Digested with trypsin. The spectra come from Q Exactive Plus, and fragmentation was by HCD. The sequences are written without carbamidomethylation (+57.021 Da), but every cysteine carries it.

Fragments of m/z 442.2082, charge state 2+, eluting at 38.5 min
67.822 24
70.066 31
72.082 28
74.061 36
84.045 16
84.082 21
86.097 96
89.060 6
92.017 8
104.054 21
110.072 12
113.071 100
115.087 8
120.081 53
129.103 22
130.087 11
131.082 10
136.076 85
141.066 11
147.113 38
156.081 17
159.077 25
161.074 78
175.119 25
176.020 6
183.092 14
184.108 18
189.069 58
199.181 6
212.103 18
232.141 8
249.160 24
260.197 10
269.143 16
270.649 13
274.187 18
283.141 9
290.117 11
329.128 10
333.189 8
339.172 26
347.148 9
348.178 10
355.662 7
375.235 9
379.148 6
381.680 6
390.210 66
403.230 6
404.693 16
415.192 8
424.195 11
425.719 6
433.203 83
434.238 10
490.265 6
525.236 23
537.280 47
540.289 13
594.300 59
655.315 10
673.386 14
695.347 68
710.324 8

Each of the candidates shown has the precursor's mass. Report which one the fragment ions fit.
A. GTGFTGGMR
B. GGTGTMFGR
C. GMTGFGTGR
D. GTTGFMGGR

Option C: GMTGFGTGR. In terms of matched b and y ions, the counts are 2 for A, 2 for B, 11 for C and 3 for D.

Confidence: confident, 99%
Ion assignments: 175.119: y1 +R; 232.141: y2 +G; 333.189: y3 +T; 390.210: y4 +G; 537.280: y5 +F; 269.143: y5^2; 594.300: y6 +G; 695.347: y7 +T; 348.178: y7^2; 189.069: b2 +GM; 290.117: b3 +T; 339.172: y7-H2O^2; 404.693: y8-H2O^2; 329.128: b4-H2O; 161.074: a2; 433.203: p-H2O^2; 131.082: TG-CO internal; 141.066: TG-H2O internal; 159.077: TG internal; 74.061: imm T; 104.054: imm M; 120.081: imm F